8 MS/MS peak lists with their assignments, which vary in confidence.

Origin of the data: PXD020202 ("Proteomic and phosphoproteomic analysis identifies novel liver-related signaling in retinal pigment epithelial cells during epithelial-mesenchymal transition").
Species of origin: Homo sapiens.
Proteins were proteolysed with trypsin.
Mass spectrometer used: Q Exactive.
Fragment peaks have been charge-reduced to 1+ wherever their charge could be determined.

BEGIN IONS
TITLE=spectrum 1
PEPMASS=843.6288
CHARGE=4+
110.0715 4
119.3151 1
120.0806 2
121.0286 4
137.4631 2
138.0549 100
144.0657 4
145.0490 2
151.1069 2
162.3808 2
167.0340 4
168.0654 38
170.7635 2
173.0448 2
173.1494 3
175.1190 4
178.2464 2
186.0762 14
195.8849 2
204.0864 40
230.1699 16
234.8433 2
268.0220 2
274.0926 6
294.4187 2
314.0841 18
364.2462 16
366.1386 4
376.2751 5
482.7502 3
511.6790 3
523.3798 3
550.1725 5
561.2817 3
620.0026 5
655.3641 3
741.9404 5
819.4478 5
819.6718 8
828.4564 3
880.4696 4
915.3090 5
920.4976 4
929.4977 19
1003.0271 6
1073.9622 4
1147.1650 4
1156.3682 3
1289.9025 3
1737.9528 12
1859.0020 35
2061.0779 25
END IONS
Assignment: (ac)-TMRPPQS(ph)C(cam)EPTFRVMQQK(tmt)AFEES(ph)R, probability 40% or (ac)-T(ph)MRPPQSC(cam)EPTFRVMQQK(tmt)AFEES(ph)R, probability 10% or (ac)-TMRPPQSC(cam)EPT(ph)FRVMQQK(tmt)AFEES(ph)R, probability 5%
Fragment annotation for the first candidate: 120.08 -> imm(F); 144.07 -> b1; 175.12 -> y1; 230.17 -> whole tag

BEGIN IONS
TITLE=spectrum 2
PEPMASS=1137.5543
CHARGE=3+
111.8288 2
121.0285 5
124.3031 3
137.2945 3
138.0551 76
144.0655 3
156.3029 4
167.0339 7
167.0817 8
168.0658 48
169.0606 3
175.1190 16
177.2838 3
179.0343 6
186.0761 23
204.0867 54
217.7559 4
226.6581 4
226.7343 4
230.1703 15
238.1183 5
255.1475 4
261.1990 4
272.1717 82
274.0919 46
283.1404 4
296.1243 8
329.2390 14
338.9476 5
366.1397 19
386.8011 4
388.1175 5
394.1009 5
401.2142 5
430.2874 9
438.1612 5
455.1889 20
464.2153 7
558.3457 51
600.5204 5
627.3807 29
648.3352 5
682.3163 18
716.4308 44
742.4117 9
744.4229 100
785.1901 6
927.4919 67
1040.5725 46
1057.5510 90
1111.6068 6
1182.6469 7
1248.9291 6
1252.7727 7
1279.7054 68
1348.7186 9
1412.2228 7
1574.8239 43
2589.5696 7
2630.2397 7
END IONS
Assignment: (tmt)-VTAGWPSEPGQGDLNPES(ph)PAALGQDLLEPR, probability 99%
Mods: a TMT 6/10/11-plex tag on the N-terminus and phosphorylation on S18; Calculated monoisotopic mass: 3409.6394 Da; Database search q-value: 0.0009; Protein match: Ras-responsive element-binding protein 1 (RREB1, Q92766); Location: 1636-1665; Stretches of unproven order: A3-G4, P6-E8, P9-S18, G23-Q24
Fragment annotation: 175.12 -> y1; 230.17 -> whole tag; 255.15 -> y2-NH3; 272.17 -> y2; 283.14 -> internal-PGQ; 329.24 -> b1; 394.10 -> internal-PES(ph); 401.21 -> y3; 430.29 -> b2; 455.19 -> internal-PGQGD; 558.35 -> b4; 627.38 -> y5; 716.43 -> a5; 742.41 -> y6; 744.42 -> b5; 927.49 -> y8; 1040.57 -> y9; 1057.55 -> b8; 1111.61 -> y10; 1182.65 -> y11; 1279.71 -> y12; 1348.72 -> y13-H3PO4; 1574.82 -> y15-H3PO4

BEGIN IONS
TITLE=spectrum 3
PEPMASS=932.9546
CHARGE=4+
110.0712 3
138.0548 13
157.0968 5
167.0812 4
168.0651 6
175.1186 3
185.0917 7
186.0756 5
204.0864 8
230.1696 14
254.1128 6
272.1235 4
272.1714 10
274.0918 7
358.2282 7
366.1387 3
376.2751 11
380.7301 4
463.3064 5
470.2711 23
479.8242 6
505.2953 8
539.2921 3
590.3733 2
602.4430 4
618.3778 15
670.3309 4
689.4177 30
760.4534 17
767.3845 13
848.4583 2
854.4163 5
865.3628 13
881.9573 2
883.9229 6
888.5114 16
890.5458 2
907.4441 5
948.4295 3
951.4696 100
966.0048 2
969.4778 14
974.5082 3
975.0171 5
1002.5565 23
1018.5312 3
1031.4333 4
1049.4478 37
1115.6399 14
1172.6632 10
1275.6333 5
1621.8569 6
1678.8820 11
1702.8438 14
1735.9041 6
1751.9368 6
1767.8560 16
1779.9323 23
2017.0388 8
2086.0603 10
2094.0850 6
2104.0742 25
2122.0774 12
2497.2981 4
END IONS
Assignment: (tmt)-QFIAAQNLGPASGHGTPASSPSSSSLPSPMS(ph)PTPR, probability 99%
Mods: a TMT 6/10/11-plex tag on the N-terminus and phosphorylation on S31; Calculated monoisotopic mass: 3727.7868 Da; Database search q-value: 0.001; Protein match: Palladin (PALLD, Q8WX93); Location: 736-770; Stretches of unproven order: P10-H14, P17-A18, P21-L26, P27-S28, P29-S31, P32-T33
Fragment annotation: 110.07 -> imm(H); 157.10 -> internal-SP-CO; 167.08 -> internal-SP-H2O; 175.12 -> y1; 185.09 -> internal-SP; 230.17 -> whole tag; 254.11 -> internal-SSP-H2O; 272.12 -> internal-SSP; 272.17 -> y2; 358.23 -> b1; 470.27 -> y4; 505.30 -> b2; 539.29 -> y5-H3PO4; 618.38 -> b3; 670.33 -> y6-H3PO4; 689.42 -> b4; 760.45 -> b5; 767.38 -> y7-H3PO4; 854.42 -> y8-H3PO4; 865.36 -> y7; 881.96 -> b16-NH3++; 888.51 -> b6; 951.47 -> y9-H3PO4; 966.00 -> b18-NH3++; 974.51 -> b18++; 975.02 -> b18++ isotope; 1002.56 -> b7; 1031.43 -> y9-H2O; 1049.45 -> y9; 1115.64 -> b8; 1172.66 -> b9; 1275.63 -> b25-NH3++; 1621.86 -> b14; 1678.88 -> b15; 1751.94 -> a16; 1779.93 -> b16; 2017.04 -> b19-H2O; 2094.09 -> a20; 2104.07 -> b20-H2O; 2122.08 -> b20

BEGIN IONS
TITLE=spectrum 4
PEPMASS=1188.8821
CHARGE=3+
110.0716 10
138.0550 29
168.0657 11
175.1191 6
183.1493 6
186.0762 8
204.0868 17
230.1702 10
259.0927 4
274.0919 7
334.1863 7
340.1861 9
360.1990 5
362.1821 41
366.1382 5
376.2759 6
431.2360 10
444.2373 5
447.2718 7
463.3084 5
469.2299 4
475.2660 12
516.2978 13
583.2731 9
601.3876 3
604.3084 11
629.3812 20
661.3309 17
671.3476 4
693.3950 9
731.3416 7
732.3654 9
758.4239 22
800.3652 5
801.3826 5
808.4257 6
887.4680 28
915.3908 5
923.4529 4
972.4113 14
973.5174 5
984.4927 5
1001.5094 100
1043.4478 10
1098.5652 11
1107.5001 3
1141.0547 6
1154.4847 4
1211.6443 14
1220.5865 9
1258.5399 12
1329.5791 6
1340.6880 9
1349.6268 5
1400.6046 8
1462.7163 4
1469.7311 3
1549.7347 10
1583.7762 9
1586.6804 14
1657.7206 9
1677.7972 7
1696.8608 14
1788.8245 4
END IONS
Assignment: (tmt)-GTQIEENPLEENILAGEAASQAGDS(ph)GNEAANR, probability 99%
Mods: a TMT 6/10/11-plex tag on the N-terminus and phosphorylation on S25; Calculated monoisotopic mass: 3563.6216 Da; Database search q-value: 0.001; Protein match: Ankyrin repeat and IBR domain-containing protein 1 (ANKIB1, Q9P2G1); Location: 1034-1065; Stretches of unproven order: G1-Q3, L14-S25, G26-E28, A30-N31
Fragment annotation: 175.12 -> y1; 230.17 -> whole tag; 259.09 -> internal-EE; 340.19 -> internal-PLE; 360.20 -> y3; 431.24 -> y4; 469.23 -> internal-PLEE; 516.30 -> b3; 583.27 -> internal-PLEEN; 601.39 -> a4; 629.38 -> b4; 731.34 -> y7; 758.42 -> b5; 800.37 -> y8-H3PO4; 887.47 -> b6; 915.39 -> y9-H3PO4; 972.41 -> y10-H3PO4; 973.52 -> a7; 1001.51 -> b7; 1043.45 -> y11-H3PO4; 1098.57 -> b8; 1211.64 -> b9; 1258.54 -> y13-H3PO4; 1329.58 -> y14-H3PO4; 1340.69 -> b10; 1400.60 -> y15-H3PO4; 1469.73 -> b11; 1583.78 -> b12; 1586.68 -> y17-H3PO4; 1657.72 -> y18-H3PO4; 1696.86 -> b13

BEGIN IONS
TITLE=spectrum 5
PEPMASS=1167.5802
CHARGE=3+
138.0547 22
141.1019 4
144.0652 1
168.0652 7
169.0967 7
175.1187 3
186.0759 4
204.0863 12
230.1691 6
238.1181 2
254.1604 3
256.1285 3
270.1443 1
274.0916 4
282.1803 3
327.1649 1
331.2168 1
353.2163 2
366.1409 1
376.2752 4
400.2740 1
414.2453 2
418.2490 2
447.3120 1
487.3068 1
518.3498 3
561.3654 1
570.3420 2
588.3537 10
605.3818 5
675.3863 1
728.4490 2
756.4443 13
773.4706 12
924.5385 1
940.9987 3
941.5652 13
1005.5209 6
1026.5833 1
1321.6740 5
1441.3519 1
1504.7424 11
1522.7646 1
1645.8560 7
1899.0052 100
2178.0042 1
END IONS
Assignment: (tmt)-TSLGSGFGS(ph)PSVTDPRPLNPSAYSSTTLPAAR, probability 80% or (tmt)-TSLGSGFGSPS(ph)VTDPRPLNPSAYSSTTLPAAR, probability 5%
Protein match: Plakophilin-4 (PKP4, Q99569); Location: 239-270
Fragment annotation for the first candidate: 141.10 -> internal-PA-CO; 169.10 -> internal-PA; 175.12 -> y1; 230.17 -> whole tag; 238.12 -> internal-PSA-H2O; 254.16 -> internal-PR; 256.13 -> internal-PSA; 282.18 -> internal-LPA; 331.22 -> b1; 353.22 -> internal-LPAA; 414.25 -> y4; 418.25 -> b2; 570.34 -> b4-H2O; 588.35 -> b4; 675.39 -> b5; 941.00 -> y18-H2O++; 1005.52 -> b9-H3PO4; 1321.67 -> y13; 1504.74 -> b14-H3PO4; 1645.86 -> y16; 1899.01 -> y18

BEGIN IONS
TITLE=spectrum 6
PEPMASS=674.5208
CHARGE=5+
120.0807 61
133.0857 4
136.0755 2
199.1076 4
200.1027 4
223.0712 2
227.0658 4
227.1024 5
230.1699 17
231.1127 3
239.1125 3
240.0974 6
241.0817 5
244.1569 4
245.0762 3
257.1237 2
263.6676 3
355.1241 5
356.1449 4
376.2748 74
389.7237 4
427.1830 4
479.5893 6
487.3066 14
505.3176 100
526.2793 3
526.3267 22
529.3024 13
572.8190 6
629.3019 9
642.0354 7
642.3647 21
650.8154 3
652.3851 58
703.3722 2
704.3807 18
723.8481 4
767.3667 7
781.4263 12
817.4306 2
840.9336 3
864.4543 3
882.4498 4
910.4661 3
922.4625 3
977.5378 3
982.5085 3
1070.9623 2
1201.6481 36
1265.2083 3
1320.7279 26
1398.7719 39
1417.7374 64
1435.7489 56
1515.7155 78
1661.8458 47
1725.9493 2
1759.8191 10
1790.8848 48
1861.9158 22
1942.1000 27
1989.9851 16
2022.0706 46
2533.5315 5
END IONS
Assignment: (tmt)-SFGTRPLS(ph)SGFSPEEAQQQDEEFEK(tmt), probability 85% or (tmt)-S(ph)FGTRPLSSGFSPEEAQQQDEEFEK(tmt), probability 5%
Mods: a TMT 6/10/11-plex tag on the N-terminus, phosphorylation on S8 and a TMT 6/10/11-plex tag on K25; Calculated monoisotopic mass: 3367.5651 Da; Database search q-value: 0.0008; Protein match: 182 kDa tankyrase-1-binding protein (TNKS1BP1, Q9C0C2); Location: 976-1000; Stretches of unproven order: S1-R5, P6-F11, P13-E14, E15-D20
Fragment annotation for the first candidate: 120.08 -> imm(F); 199.11 -> internal-PE-CO; 200.10 -> internal-AQ; 227.07 -> internal-DE-H2O; 227.10 -> internal-PE; 230.17 -> whole tag; 244.16 -> y2-H2O++; 245.08 -> internal-DE; 257.12 -> internal-QQ; 356.14 -> internal-PEE; 376.27 -> y1; 389.72 -> b5++; 427.18 -> internal-PEEA; 487.31 -> y2-H2O; 505.32 -> y2; 529.30 -> b8-H3PO4++; 572.82 -> b9-H3PO4++; 652.39 -> y3; 723.85 -> b11++; 767.37 -> b12++; 781.43 -> y4; 910.47 -> y5; 1201.65 -> b10-H3PO4; 1435.75 -> b12-H3PO4; 1515.72 -> b12-H2O; 1661.85 -> b14-H3PO4; 1759.82 -> b14; 1790.88 -> b15-H3PO4; 1861.92 -> b16-H3PO4; 1989.99 -> b17-H3PO4

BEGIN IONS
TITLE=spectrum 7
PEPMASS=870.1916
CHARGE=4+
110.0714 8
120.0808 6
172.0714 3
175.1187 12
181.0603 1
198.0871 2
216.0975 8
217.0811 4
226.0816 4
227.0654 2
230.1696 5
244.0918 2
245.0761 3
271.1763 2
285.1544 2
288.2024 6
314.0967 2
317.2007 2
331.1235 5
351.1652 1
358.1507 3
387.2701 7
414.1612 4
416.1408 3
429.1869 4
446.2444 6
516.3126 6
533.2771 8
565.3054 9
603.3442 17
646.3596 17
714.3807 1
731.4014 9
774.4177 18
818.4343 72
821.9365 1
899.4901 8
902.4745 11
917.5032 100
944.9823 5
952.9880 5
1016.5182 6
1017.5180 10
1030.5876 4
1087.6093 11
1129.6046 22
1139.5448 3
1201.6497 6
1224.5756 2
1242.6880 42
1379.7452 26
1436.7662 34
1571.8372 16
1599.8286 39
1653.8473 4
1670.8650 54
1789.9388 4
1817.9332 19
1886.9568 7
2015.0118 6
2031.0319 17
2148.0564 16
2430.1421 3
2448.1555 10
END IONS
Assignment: (tmt)-SESLQQNLLHGYAFSQDENGIVSQSEVIR, probability 99%
Mods: a TMT 6/10/11-plex tag on the N-terminus; Calculated monoisotopic mass: 3476.7375 Da; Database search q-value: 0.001; Protein match: Phospholipid-transporting ATPase IA (ATP8A1, Q9Y2Q0); Location: 1124-1152; Stretches of unproven order: Q16-D17
Fragment annotation: 110.07 -> imm(H); 120.08 -> imm(F); 172.07 -> internal-NG; 175.12 -> y1; 198.09 -> internal-SQ-H2O; 216.10 -> internal-SQ; 217.08 -> internal-ES; 227.07 -> internal-DE-H2O; 230.17 -> whole tag; 244.09 -> internal-QD; 245.08 -> internal-DE; 271.18 -> y2-NH3; 285.15 -> internal-NGI; 288.20 -> y2; 317.20 -> b1; 331.12 -> internal-SQD; 358.15 -> internal-HGY; 387.27 -> y3; 416.14 -> internal-DENG; 429.19 -> internal-HGYA; 446.24 -> b2; 516.31 -> y4; 533.28 -> b3; 603.34 -> y5; 646.36 -> b4; 714.38 -> y6-NH3; 731.40 -> y6; 774.42 -> b5; 818.43 -> y7; 899.49 -> y8-H2O; 902.47 -> b6; 917.50 -> y8; 952.99 -> b15++; 1016.52 -> b7; 1030.59 -> y9; 1087.61 -> y10; 1129.60 -> b8; 1201.65 -> y11; 1224.58 -> b20++; 1242.69 -> b9; 1379.75 -> b10; 1436.77 -> b11; 1571.84 -> a12; 1599.83 -> b12; 1653.85 -> b13-NH3; 1670.87 -> b13; 1789.94 -> a14; 1817.93 -> b14; 1886.96 -> b15-H2O; 2015.01 -> b16-H2O; 2148.06 -> b17; 2430.14 -> b20-H2O; 2448.16 -> b20

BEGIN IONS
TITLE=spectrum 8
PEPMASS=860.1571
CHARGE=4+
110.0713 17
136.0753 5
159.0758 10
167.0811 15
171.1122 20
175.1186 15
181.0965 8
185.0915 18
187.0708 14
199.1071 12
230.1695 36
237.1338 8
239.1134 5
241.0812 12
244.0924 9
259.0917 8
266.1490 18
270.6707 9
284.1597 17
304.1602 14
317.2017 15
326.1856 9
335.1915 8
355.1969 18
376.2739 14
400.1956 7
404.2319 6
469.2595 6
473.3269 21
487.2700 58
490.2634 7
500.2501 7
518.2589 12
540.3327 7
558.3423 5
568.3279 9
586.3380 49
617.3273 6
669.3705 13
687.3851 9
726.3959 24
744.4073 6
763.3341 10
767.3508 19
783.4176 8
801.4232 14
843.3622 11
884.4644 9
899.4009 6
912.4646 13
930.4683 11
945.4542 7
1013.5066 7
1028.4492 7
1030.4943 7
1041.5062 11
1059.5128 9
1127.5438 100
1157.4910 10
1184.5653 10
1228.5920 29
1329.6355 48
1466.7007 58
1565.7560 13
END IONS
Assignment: (tmt)-SST(ph)VTGGEEPTPSVAYVHTTPGLPSGWEER, probability 90% or (tmt)-SS(ph)TVTGGEEPTPSVAYVHTTPGLPSGWEER, probability 5%
Mods: a TMT 6/10/11-plex tag on the N-terminus and phosphorylation on T3; Calculated monoisotopic mass: 3436.6027 Da; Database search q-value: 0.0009; Protein match: E3 ubiquitin-protein ligase NEDD4-like (NEDD4L, Q96PU5); Location: 365-394; Stretches of unproven order: T3-G7, P10-Y16, G22-P24, S25-E28
Fragment annotation for the first candidate: 110.07 -> imm(H); 136.08 -> imm(Y); 159.08 -> internal-TG; 167.08 -> internal-PS-H2O; 171.11 -> internal-VA; 175.12 -> y1; 181.10 -> internal-PT-H2O; 185.09 -> internal-PS; 187.07 -> internal-GE; 199.11 -> internal-PT; 230.17 -> whole tag; 237.13 -> internal-VH; 239.11 -> internal-HT; 241.08 -> internal-EE-H2O; 244.09 -> internal-GGE; 259.09 -> internal-EE; 266.15 -> internal-PSV-H2O; 284.16 -> internal-PSV; 304.16 -> y2; 317.20 -> b1; 355.20 -> internal-PSVA; 400.20 -> internal-YVH; 404.23 -> b2; 487.27 -> b3-H3PO4; 518.26 -> internal-PSVAY; 586.34 -> b4-H3PO4; 617.33 -> internal-PSVAYV; 687.39 -> b5-H3PO4; 744.41 -> b6-H3PO4; 763.33 -> y6; 767.35 -> b5-H2O; 801.42 -> b7-H3PO4; 843.36 -> y7-NH3; 899.40 -> b7; 930.47 -> b8-H3PO4; 1028.45 -> b8; 1030.49 -> y9; 1059.51 -> b9-H3PO4; 1127.54 -> y10; 1157.49 -> b9; 1228.59 -> y11; 1329.64 -> y12; 1466.70 -> y13; 1565.76 -> y14